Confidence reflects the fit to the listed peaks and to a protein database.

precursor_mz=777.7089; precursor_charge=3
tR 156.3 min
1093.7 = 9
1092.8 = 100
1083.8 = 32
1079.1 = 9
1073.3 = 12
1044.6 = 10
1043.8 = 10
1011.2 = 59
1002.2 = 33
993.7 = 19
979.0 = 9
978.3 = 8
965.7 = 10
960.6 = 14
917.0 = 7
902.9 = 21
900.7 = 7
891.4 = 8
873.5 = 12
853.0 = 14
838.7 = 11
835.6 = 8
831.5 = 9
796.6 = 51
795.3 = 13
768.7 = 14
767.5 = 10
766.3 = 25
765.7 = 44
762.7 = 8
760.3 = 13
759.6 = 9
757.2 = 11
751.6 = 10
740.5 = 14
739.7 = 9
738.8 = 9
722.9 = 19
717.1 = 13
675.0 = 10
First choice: LMTPALIIEYIC[+71.0371]DKEDTYE (prob. 60%)
Peak assignments: y8 1073.3; y12++ 796.6; y13++ 853.0; y16++ 993.7; b7 740.5; b12++ 717.1; b14++ 838.7; b16++ 960.6; b17++ 1011.2; b18++ 1092.8; b8-H2O 835.6; b13-H2O++ 765.7; b17-H2O++ 1002.2; b18-H2O++ 1083.8

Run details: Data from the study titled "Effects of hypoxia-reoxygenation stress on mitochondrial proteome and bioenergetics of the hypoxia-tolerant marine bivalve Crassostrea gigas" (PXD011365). Taxonomy: Magallana gigas. Conditions of this sample: material: gill mitochondria; extract: phosphoprotein-enriched mitochondrial proteins. The sample was digested using trypsin. Fragment ions were generated by CID. Fragment m/z values are accurate only to about 0.5.